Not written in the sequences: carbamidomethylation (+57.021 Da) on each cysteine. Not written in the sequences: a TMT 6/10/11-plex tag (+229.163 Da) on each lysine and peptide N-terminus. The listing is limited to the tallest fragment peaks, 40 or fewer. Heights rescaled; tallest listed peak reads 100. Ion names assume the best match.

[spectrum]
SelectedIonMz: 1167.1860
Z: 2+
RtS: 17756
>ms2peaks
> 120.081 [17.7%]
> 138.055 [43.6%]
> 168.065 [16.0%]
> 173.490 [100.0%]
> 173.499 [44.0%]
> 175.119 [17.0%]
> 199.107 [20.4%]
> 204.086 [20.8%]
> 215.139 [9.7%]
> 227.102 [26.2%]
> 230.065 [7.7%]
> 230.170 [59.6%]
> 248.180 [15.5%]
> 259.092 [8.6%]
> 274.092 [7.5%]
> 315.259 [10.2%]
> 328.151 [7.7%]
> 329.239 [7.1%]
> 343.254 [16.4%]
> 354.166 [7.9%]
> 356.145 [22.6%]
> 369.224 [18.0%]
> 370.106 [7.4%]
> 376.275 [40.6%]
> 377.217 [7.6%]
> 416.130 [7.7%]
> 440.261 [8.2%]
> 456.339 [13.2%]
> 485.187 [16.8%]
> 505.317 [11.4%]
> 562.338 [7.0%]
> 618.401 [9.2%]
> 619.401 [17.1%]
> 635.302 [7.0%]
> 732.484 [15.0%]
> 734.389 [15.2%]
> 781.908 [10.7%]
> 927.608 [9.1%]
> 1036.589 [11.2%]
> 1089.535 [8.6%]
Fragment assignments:
376.275: y(1)
505.317: y(2)
618.401: y(3)
927.608: y(6)
343.254: b(1)
456.339: b(2)
619.401: b(3)
732.484: b(4)
315.259: a(1)
230.170: whole tag
ID: LLYLLESTEDPVIIEK
Certainty: high, 99%
Next best: none in contention
Formula: C103[13C]8H183N19[15N]2O32
Theoretical neutral mass: 2332.3547 Da
Intensity explained: 28%
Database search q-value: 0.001

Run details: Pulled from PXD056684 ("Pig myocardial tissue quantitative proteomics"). Sampled organism(s): Sus scrofa domesticus. Conditions of this sample: strain: Large White; material: myocardial tissue. The digestion used trypsin. Mass spectrometer: Orbitrap Fusion. Fragmentation method: HCD.